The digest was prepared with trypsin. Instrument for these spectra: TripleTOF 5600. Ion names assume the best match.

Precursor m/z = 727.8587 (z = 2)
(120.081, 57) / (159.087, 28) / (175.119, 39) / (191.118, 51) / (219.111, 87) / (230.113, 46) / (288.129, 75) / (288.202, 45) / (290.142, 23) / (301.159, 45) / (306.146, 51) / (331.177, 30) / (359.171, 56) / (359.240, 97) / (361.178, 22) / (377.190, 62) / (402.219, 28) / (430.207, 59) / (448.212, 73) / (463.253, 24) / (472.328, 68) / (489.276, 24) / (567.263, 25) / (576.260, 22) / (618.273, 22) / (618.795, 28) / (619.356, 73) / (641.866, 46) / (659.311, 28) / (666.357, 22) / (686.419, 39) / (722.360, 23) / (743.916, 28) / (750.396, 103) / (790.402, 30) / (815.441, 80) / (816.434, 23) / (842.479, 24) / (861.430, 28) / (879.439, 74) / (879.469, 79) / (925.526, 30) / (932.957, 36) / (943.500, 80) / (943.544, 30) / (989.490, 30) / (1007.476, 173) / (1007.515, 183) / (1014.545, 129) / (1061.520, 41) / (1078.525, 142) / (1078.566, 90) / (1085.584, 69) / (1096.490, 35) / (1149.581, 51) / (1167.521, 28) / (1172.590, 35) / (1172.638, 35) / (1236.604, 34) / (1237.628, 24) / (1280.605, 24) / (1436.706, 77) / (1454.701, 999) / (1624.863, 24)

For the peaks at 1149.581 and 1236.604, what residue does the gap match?
Gap 87.023: serine (S), residue mass 87.032.

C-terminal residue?
Arginine [R].

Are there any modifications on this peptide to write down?
Yes. Modification list: oxidation on M9.

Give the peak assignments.
1454.701: precursor
1007.515: y8
1078.525: y9
1014.545: y9-CH4SO
750.396: y6
359.240: y3
219.111: b2
943.500: y8-CH4SO
815.441: y7-CH4SO
288.129: b3-H2O
879.439: y7
448.212: b5
619.356: y5
1085.584: y10-CH4SO
472.328: y4
377.190: b4
430.207: b5-H2O
120.081: imm F
359.171: b4-H2O
1149.581: y10
191.118: a2
306.146: b3
230.113: internal ASA
288.202: y2
1061.520: y9-NH3
175.119: y1
1096.490: b10
1236.604: y11
989.490: y8-H2O
618.795: y11^2
861.430: y7-H2O
1167.521: b11
1280.605: b12
816.434: y7-CH4SO 13C
576.260: b6

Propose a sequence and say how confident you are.
1. FASAAQEMM[Oxidation]IALR (highly likely, 95%)
2. FASAAQEM[Oxidation]MIALR (less likely, 5%)
The site of the modification is ambiguous.

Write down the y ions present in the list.
y1, y2, y3, y4, y5, y6, y7, y8, y9, y10 and y11.

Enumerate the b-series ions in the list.
b2, b3, b4, b5, b6, b10, b11 and b12.